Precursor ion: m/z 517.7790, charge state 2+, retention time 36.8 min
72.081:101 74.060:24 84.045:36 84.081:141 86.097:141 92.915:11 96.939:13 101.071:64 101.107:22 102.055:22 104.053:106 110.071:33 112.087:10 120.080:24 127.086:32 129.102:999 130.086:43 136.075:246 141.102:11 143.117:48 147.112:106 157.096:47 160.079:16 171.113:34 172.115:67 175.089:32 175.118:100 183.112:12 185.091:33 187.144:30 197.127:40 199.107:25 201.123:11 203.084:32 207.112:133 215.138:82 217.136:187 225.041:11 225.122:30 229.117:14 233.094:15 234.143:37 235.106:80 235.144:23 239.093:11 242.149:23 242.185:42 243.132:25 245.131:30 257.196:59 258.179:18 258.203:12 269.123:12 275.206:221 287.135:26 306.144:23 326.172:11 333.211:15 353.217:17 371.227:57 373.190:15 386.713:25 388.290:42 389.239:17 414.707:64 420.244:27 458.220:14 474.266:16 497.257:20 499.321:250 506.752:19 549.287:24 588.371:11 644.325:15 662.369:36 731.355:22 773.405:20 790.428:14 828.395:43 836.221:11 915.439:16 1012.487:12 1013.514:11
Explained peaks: 72.081 imm. V, 84.045 imm. E-H2O, 84.081 imm. K-NH3, 86.097 imm. L/I, 101.071 imm. Q, 101.107 imm. K, 102.055 imm. E, 104.053 imm. M, 129.102 y1-H2O, 130.086 y1-NH3, 147.112 y1, 217.136 a2, 234.143 y2, 245.131 b2, 333.211 y3, 373.190 b3, 386.713 y7-H2O²⁺, 420.244 y4, 549.287 y5, 662.369 y6, 773.405 y7-NH3, 790.428 y7
First choice: MLQIESVSK
Confidence: very high, 99%
Competing matches: none in contention
PTMs: none; Theoretical neutral mass: 1033.5478 Da; Explained intensity: 47%; Bond coverage: 7 of 8; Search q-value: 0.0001; Observed mass: 1033.543 Da; Order taken from the database: M1-L2

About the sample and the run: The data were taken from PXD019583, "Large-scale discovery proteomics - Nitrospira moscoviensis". Sample species: Nitrospira moscoviensis. Sample conditions: run type: fraction series; strain: M-1; genome: NZ_CP011801.1; material: cells; medium: NOB mineral salts medium with nitrite; setting: membrane bioreactor, steady state; extract: soluble protein fraction, high pH reversed-phase fractionated; fraction: high pH fraction 4. Proteins were digested with trypsin. Which instrument? Q Exactive.